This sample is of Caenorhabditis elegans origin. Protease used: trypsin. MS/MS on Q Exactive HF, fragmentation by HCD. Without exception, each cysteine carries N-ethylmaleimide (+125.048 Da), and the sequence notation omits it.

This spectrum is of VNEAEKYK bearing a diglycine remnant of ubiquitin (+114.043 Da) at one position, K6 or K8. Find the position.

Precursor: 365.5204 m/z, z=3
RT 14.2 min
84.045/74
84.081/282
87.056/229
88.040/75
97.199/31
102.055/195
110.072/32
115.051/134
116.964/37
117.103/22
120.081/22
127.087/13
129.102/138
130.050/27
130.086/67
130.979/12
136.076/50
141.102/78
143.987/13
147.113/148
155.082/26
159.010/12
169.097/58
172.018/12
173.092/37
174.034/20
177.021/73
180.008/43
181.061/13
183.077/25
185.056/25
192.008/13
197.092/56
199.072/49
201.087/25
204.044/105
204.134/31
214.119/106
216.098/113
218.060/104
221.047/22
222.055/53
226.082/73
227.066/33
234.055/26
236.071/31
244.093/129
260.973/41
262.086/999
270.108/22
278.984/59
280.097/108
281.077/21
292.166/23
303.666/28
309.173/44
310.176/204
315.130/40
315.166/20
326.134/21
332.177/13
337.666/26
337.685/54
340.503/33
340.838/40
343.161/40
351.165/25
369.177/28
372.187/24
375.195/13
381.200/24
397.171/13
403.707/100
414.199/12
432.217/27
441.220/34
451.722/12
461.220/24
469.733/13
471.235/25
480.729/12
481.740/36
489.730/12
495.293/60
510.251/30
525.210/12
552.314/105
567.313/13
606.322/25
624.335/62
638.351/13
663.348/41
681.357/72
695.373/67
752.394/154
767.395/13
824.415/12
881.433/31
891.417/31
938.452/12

The residue carrying it is K6: VNEAEK[+114.0429]YK. A modification at K6 accounts for y1 at 147.113 and y2 at 310.176, whereas one at K8 does not.

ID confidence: 99%
Peak assignments: 84.045 [imm. E-H2O] | 84.081 [imm. K-NH3] | 87.056 [imm. N] | 102.055 [imm. E] | 129.102 [y1-H2O] | 130.086 [y1-NH3] | 136.076 [imm. Y] | 147.113 [y1] | 197.092 [b2-NH3] | 214.119 [b2] | 292.166 [y2-H2O] | 310.176 [y2] | 315.130 [int NEA] | 315.166 [a3] | 326.134 [b3-NH3] | 332.177 [y4-H2O++] | 343.161 [b3] | 397.171 [b4-NH3] | 414.199 [b4] | 432.217 [y6-H2O++] | 441.220 [y6++] | 489.730 [y7-NH3++] | 552.314 [y3] | 663.348 [y4-H2O] | 681.357 [y4] | 752.394 [y5] | 881.433 [y6]